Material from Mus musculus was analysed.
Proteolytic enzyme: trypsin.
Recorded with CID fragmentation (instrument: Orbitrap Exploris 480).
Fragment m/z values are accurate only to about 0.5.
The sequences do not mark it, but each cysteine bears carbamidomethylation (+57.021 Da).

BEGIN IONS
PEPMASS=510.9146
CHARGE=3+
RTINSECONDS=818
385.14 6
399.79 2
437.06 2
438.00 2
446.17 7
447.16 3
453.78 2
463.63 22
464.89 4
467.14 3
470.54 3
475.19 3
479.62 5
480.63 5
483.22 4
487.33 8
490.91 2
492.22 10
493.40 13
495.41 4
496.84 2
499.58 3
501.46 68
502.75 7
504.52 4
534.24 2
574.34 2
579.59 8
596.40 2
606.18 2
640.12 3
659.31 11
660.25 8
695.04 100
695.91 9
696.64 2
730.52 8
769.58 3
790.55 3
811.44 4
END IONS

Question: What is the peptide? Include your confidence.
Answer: AAACAHPVLCVQPH - fairly confident

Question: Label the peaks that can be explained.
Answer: y12+++ (463.63), y13+++ (487.33), y10++ (579.59), y11++ (659.31), y12++ (695.04), y13++ (730.52)